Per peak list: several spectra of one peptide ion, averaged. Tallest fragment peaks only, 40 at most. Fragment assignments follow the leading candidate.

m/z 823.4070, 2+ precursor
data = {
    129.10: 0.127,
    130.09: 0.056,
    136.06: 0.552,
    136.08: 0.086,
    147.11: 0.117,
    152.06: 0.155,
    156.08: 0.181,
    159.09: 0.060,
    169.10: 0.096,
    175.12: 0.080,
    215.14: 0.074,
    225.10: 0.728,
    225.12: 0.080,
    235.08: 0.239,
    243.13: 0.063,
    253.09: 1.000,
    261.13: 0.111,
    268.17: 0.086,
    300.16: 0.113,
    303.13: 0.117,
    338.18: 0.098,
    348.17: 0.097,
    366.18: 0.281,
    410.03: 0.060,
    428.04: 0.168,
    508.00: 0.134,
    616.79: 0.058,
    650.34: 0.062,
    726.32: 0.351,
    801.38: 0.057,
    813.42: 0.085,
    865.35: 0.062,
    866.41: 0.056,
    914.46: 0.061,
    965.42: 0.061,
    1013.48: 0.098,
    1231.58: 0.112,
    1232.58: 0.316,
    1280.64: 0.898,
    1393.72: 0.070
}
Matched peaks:
m/z 129.10: y1-H2O+
m/z 130.09: y1-NH3+
m/z 147.11: y1+
m/z 169.10: int. PA
m/z 215.14: int. TI
m/z 225.10: a2+
m/z 235.08: b2-H2O+
m/z 253.09: b2+
m/z 268.17: int. PAV
m/z 338.18: a3+
m/z 348.17: b3-H2O+
m/z 366.18: b3+
m/z 650.34: y6+
m/z 866.41: y8+
m/z 1013.48: y9+
m/z 1280.64: y12+
m/z 1393.72: y13+
Candidate: N[+0.9840]HIPAVFSESTISDK - 0.90
Chemical formula: C72H112N18O26 | Matched intensity: 57% | Backbone bonds with an ion: 6 of 14

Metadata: Derived from Escherichia coli. For these spectra the fragmentation method was HCD.